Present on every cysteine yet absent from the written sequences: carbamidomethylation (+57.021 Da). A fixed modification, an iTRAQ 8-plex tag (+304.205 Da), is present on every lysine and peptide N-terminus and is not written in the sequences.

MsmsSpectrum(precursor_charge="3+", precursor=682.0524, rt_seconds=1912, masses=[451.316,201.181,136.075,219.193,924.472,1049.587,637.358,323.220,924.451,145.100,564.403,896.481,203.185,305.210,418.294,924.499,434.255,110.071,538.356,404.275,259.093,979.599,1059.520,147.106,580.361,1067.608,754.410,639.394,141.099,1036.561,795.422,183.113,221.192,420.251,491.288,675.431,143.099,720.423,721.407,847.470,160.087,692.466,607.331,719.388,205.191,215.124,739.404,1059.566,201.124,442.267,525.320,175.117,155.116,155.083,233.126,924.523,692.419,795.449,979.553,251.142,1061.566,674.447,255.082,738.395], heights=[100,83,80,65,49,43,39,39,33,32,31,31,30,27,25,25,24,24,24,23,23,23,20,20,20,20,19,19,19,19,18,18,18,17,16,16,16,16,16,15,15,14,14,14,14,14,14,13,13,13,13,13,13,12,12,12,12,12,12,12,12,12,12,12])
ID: GGAFTGEISVEQLK
How sure: 99%
Close rivals: none in contention
Monoisotopic mass: 2043.1462 Da
Cleavages seen: 7 of 13
Stretches of unproven order: G1-F4, I8-E11
Peak identities: 451.316 -> y_1+, 924.472 -> b_7+, 637.358 -> b_4+, 564.403 -> y_2+, 305.210 -> whole tag, 795.422 -> b_6+, 675.431 -> y_3-NH3+, 692.466 -> y_3+, 674.447 -> y_3-H2O+, 738.395 -> b_5+

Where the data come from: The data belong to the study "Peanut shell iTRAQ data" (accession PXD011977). The origin of the sample is Arachis hypogaea. Enzyme used for proteolysis: trypsin. Tandem mass spectra were obtained on TripleTOF 5600.